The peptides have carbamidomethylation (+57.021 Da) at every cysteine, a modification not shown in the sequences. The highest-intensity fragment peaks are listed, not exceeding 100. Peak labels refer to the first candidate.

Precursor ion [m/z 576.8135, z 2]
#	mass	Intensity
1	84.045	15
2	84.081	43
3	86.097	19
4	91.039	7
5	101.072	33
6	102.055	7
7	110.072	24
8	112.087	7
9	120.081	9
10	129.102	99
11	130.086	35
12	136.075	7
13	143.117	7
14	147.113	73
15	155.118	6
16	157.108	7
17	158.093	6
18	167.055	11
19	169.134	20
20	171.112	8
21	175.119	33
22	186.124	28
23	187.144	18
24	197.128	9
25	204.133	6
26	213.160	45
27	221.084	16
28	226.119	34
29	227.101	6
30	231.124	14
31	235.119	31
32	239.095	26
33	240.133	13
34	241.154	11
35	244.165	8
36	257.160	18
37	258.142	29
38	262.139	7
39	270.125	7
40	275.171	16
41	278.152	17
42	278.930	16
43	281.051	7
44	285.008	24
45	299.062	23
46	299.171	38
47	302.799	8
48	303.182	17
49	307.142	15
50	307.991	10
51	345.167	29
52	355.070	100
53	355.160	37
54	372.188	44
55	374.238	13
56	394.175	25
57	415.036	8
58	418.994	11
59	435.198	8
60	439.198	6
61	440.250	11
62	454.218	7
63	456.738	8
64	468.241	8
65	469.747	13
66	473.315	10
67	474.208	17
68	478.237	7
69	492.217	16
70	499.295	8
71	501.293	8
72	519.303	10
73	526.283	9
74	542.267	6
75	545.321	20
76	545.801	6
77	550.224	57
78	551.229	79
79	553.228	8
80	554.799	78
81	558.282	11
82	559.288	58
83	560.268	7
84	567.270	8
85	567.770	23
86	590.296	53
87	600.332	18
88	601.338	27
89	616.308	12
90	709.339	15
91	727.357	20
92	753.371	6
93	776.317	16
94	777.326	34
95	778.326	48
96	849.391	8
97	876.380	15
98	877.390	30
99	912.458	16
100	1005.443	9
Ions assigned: [(84.081, "imm K-NH3"), (86.097, "imm L/I"), (110.072, "imm H"), (129.102, "y1-H2O+"), (130.086, "y1-NH3+"), (147.113, "y1+"), (213.160, "a2+"), (241.154, "b2+"), (307.142, "y2+"), (394.175, "y3+"), (456.738, "y8++"), (545.321, "b5-H2O+"), (590.296, "y5+"), (709.339, "y6-H2O+"), (727.357, "y6+")]
Top candidate: (+26)-TLGKHPVSCK (prob. 70%) or other (prob. 30%)
Observed mass: 1151.612 Da

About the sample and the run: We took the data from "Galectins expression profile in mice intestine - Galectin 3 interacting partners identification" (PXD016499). Species: Mus musculus. Sample details: strain: C57BL/6; material: jejunum enterocytes. The enzyme used for digestion was trypsin. Dissociation method: HCD.